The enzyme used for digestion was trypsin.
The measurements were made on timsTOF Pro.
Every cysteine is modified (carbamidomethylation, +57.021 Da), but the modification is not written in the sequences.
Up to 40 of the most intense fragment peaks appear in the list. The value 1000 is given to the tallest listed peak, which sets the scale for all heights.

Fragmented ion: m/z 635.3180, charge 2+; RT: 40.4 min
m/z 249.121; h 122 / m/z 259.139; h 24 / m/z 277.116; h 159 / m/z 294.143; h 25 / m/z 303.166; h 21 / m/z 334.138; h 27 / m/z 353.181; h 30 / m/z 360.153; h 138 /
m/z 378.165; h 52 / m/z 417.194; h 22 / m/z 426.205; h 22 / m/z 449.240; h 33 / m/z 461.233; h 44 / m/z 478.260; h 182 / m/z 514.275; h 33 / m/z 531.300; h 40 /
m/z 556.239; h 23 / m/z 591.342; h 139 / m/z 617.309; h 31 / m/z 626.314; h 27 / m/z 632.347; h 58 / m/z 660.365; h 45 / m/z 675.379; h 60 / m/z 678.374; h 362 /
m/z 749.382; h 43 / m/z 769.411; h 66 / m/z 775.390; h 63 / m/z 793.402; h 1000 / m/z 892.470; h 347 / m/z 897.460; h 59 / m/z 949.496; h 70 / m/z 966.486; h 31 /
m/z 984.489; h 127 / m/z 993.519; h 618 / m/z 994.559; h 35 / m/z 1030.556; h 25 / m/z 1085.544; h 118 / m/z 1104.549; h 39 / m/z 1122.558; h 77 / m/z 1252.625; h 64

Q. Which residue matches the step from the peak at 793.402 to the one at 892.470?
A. Difference 99.068, in line with valine (V) (residue mass 99.068).

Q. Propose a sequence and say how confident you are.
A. FETVDSITTTR (confidence 99%)

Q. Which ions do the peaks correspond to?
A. y(7) = 793.402, y(9) = 993.519, y(6) = 678.374, y(8) = 892.470, y(4) = 478.260, b(2) = 277.116, y(5) = 591.342, b(3)-H2O = 360.153, a(2) = 249.121, y(10) = 1122.558, y(7)-H2O = 775.390, b(3) = 378.165, y(6)-H2O = 660.365, y(4)-NH3 = 461.233, y(10)-H2O = 1104.549, parent-H2O 2+ = 626.314, y(2)-NH3 = 259.139, internal DSIT = 417.194